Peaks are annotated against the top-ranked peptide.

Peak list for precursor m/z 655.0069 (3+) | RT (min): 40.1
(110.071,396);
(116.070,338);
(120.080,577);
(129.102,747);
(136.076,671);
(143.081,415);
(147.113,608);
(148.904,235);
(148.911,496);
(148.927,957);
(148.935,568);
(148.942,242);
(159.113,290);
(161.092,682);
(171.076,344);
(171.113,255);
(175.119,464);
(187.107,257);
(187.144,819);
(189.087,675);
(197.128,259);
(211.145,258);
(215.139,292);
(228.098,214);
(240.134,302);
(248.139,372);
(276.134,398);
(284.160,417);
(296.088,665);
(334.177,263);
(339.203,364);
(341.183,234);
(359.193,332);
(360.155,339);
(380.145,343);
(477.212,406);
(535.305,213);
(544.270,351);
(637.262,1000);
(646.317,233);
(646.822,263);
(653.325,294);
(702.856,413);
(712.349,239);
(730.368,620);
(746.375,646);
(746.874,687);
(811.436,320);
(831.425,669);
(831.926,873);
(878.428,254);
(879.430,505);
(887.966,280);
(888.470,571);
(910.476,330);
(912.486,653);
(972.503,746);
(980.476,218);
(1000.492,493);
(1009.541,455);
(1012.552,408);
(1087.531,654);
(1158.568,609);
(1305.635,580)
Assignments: y1 (147.113), y5 (730.368), y7 (972.503), y8 (1087.531), y8(2+) (544.270), y9 (1158.568), y10 (1305.635), y10(2+) (653.325), y11(2+) (702.856), y12(2+) (746.375), y14(2+) (831.425), y15(2+) (887.966), b2 (189.087), b4 (359.193), y1-H2O (129.102), b2-H2O (171.076), b3-H2O (284.160), b4-H2O (341.183), a2 (161.092), int. SV-CO (159.113), int. LG (171.113), int. SV (187.107), int. TL-CO (187.144), int. TL-H2O (197.128), int. TL (215.139), int. SVF (334.177), imm. H (110.071), imm. F (120.080), imm. Y (136.076), y12(2+) isotope (746.874), y14(2+) isotope (831.926), y15(2+) isotope (888.470)
Candidate: STLGLSVFAN[Deamidated]NKPYWHK 95%
Elemental formula: C92H135N23O25
Precursor mass error: -0.5 ppm
Bond coverage: 11 of 16
Observed mass: 1961.999 Da
Order taken from the database: S1-T2, N11-K12, P13-H16

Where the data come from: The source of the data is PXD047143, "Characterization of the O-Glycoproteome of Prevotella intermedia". The biological material was derived from Prevotella intermedia ATCC 25611 = DSM 20706. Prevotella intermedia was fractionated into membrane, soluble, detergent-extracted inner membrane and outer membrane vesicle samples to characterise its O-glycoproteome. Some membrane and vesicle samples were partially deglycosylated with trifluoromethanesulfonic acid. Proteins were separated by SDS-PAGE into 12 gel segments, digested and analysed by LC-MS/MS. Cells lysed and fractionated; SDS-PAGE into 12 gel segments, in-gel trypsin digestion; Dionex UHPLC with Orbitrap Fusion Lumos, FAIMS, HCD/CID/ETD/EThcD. Proteins were subjected to digestion with trypsin. Acquisition was done on Orbitrap Fusion Lumos.